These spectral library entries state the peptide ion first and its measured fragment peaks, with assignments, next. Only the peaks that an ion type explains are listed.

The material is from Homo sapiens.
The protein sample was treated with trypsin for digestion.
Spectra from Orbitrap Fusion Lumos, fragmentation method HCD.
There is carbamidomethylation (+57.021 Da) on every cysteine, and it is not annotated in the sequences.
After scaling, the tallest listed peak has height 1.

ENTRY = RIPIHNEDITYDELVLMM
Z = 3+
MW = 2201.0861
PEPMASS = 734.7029
MZ | RelativeIntensity | label
--- | --- | ---
217.137 | 0.065 | internal LM-CO
245.077 | 0.030 | internal ED
245.132 | 0.036 | internal LM
270.192 | 0.041 | b2+
281.099 | 0.114 | y2+
408.142 | 0.020 | internal YDE
480.330 | 0.047 | b4+
488.254 | 0.091 | b8++
544.797 | 0.070 | b9++
586.315 | 0.120 | b10-H2O++
595.320 | 0.121 | b10++
617.388 | 0.045 | b5+
667.847 | 0.051 | b11-H2O++
676.852 | 0.045 | b11++
731.432 | 0.021 | b6+
789.882 | 0.027 | b13-H2O++
790.378 | 0.038 | b13-NH3++
798.887 | 1.000 | b13++
846.923 | 0.021 | b14-NH3++
855.428 | 0.292 | b14++
904.962 | 0.063 | b15++
975.501 | 0.070 | b8+
1088.584 | 0.098 | b9+
1171.620 | 0.031 | b10-H2O+
1189.632 | 0.063 | b10+
1352.697 | 0.033 | b11+
1467.725 | 0.027 | b12+
1596.766 | 0.071 | b13+
1709.851 | 0.021 | b14+
//
Reliability: 0.99